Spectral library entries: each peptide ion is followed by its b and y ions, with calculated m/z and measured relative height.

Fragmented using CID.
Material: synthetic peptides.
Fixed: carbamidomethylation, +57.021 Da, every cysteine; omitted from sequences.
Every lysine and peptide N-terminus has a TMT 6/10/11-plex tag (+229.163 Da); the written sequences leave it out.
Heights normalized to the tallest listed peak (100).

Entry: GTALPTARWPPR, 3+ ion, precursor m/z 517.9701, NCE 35
"175.119","17" y1
"185.116","2" y3(2+)
"272.172","14" y2
"278.156","2" y4(2+)
"287.192","5" b1
"356.206","3" y5(2+)
"369.224","33" y3
"388.239","6" b2
"391.725","9" y6(2+)
"442.248","3" y7(2+)
"459.276","64" b3
"490.775","27" y8(2+)
"499.303","92" b8(2+)
"547.317","3" y9(2+)
"555.304","50" y4
"572.361","100" b4
"582.835","11" y10(2+)
"592.343","28" b9(2+)
"633.359","20" y11(2+)
"640.869","27" b10(2+)
"669.413","5" b5
"689.396","58" b11(2+)
"711.405","6" y5
"770.461","8" b6
"841.498","8" b7
"980.542","8" y8

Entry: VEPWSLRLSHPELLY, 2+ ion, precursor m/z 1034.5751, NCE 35
"329.239","6" b1
"458.281","28" b2
"549.319","1" b7(2+)
"555.334","1" b3
"564.314","1" y9(2+)
"634.345","8" y5
"649.377","3" b9(2+)
"717.906","13" b10(2+)
"741.413","4" b4
"757.412","2" y12(2+)
"766.433","5" b11(2+)
"771.404","3" y6
"805.938","2" y13(2+)
"828.445","4" b5
"830.954","78" b12(2+)
"858.436","3" y7
"870.459","3" y14(2+)
"887.496","88" b13(2+)
"941.529","3" b6
"944.038","100" b14(2+)
"971.520","3" y8
"1097.630","4" b7
"1127.621","4" y9
"1210.715","4" b8
"1240.705","3" y10
"1297.747","8" b9
"1327.737","6" y11
"1434.806","29" b10
"1513.816","1" y12
"1610.869","28" y13
"1739.911","6" y14

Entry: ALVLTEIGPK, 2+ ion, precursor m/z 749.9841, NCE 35
"301.207","21" b1
"376.276","16" y1
"386.742","7" y5(2+)
"414.291","49" b2
"473.328","55" y2
"513.360","74" b3
"530.350","100" y3
"626.444","48" b4
"643.434","60" y4
"727.492","31" b5
"772.477","22" y5
"856.534","64" b6
"873.524","55" y6
"969.618","70" b7
"986.608","58" y7
"1026.640","39" b8
"1085.677","28" y8
"1123.692","2" b9
"1198.761","14" y9